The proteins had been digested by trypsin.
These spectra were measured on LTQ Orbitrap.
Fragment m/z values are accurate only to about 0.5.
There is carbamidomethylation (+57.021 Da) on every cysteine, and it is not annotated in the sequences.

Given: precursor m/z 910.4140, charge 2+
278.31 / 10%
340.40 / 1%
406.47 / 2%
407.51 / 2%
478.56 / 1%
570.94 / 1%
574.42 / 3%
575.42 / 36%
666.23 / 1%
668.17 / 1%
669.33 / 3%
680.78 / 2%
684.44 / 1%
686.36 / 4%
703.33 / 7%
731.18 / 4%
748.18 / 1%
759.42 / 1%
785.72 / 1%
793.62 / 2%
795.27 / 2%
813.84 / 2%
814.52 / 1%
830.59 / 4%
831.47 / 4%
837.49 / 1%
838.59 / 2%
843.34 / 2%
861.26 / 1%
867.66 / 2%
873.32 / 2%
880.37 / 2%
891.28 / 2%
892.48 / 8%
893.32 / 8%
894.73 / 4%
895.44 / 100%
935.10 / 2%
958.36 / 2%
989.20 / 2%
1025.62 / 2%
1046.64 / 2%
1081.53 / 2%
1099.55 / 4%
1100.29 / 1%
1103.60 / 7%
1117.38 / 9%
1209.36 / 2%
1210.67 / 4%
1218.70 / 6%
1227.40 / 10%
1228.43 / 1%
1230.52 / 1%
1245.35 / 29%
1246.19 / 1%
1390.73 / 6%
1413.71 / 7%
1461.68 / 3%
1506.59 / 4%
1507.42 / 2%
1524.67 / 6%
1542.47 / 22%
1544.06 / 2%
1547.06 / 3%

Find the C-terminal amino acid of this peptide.
Arginine, R.

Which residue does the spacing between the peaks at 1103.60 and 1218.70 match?
The residue matching the gap of 115.10 is aspartate (D), residue mass 115.03.

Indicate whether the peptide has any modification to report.
Yes - a heavy SILAC label on R18.

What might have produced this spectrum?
{"SEAAAGDDGSQQQPAEPR[Label:13C(6)]": 0.99}

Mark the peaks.
575.42  y5
1245.35  b13
1542.47  b16
278.31  y2
1227.40  b13-H2O
1117.38  b12
1103.60  y10
1413.71  b15
703.33  y6
1390.73  y13
1524.67  b16-H2O
1218.70  y11
686.36  y6-NH3
1099.55  b12-H2O
574.42  a7
1461.68  y14
1246.19  b13 M+1

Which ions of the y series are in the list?
y2, y5, y6, y10, y11, y13 and y14.

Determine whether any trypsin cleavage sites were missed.
Missed cleavages: none.

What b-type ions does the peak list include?
b12, b13, b15 and b16.

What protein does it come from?
Myelin expression factor 2 (Myef2, Q8C854), residues 7 to 24.